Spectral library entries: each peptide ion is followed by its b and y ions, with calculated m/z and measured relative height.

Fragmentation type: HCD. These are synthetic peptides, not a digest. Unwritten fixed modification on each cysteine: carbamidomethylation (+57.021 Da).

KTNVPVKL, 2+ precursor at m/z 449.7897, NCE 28
pk 132.102 197 <y1>
pk 230.150 53 <b2>
pk 260.197 475 <y2>
pk 270.661 29 <b5 2+>
pk 344.193 32 <b3>
pk 443.261 362 <b4>
pk 456.318 457 <y4>
pk 540.314 124 <b5>
pk 555.386 45 <y5>
pk 639.382 999 <b6>
pk 669.429 150 <y6>
pk 767.477 127 <b7>
pk 770.477 337 <y7>

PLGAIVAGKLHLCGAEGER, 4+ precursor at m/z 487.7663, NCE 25
pk 175.119 64 <y1>
pk 211.144 189 <b2>
pk 268.166 31 <b3>
pk 304.162 7 <y2>
pk 339.203 239 <b4>
pk 353.222 37 <b11 3+>
pk 361.183 109 <y3>
pk 389.661 119 <y7 2+>
pk 390.917 32 <b12 3+>
pk 423.884 14 <y11 3+>
pk 442.891 87 <y12 3+>
pk 444.260 111 <b13 3+>
pk 446.203 152 <y8 2+>
pk 452.287 547 <b5>
pk 463.267 36 <b14 3+>
pk 466.570 220 <y13 3+>
pk 486.947 48 <b15 3+>
pk 490.226 120 <y4>
pk 499.593 195 <y14 3+>
pk 514.733 46 <y9 2+>
pk 529.329 184 <b11 2+>
pk 529.961 32 <b16 3+>
pk 537.287 90 <y15 3+>
pk 548.968 12 <b17 3+>
pk 551.355 225 <b6>
pk 560.966 53 <y16 3+>
pk 571.275 71 <y10 2+>
pk 579.974 999 <y17 3+>
pk 585.872 48 <b12 2+>
pk 617.668 525 <y18 3+>
pk 622.392 24 <b7>
pk 635.322 46 <y11 2+>
pk 663.833 517 <y12 2+>
pk 699.351 813 <y13 2+>
pk 729.916 15 <b15 2+>
pk 748.886 261 <y14 2+>
pk 778.315 139 <y7>
pk 805.428 30 <y15 2+>
pk 840.946 10 <y16 2+>
pk 869.457 10 <y17 2+>
pk 891.399 28 <y8>
pk 1028.458 25 <y9>

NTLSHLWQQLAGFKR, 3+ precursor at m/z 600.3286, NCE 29
pk 175.119 159 <y1>
pk 216.098 317 <b2>
pk 225.645 4 <y3 2+>
pk 254.156 60 <y4 2+>
pk 289.674 167 <y5 2+>
pk 303.214 34 <y2>
pk 329.182 51 <b3>
pk 346.216 100 <y6 2+>
pk 410.245 40 <y7 2+>
pk 416.214 24 <b4>
pk 426.722 46 <b7 2+>
pk 450.282 49 <y3>
pk 474.275 45 <y8 2+>
pk 490.751 162 <b8 2+>
pk 507.304 517 <y4>
pk 553.273 36 <b5>
pk 554.780 223 <b9 2+>
pk 567.314 90 <y9 2+>
pk 578.341 999 <y5>
pk 611.322 56 <b10 2+>
pk 623.856 91 <y10 2+>
pk 646.841 6 <b11 2+>
pk 666.357 106 <b6>
pk 691.425 363 <y6>
pk 692.386 218 <y11 2+>
pk 735.902 344 <y12 2+>
pk 792.444 405 <y13 2+>
pk 819.484 208 <y7>
pk 842.968 71 <y14 2+>
pk 852.436 95 <b7>
pk 947.542 67 <y8>
pk 980.495 103 <b8>
pk 1108.553 103 <b9>
pk 1133.621 71 <y9>
pk 1221.637 11 <b10>
pk 1246.705 33 <y10>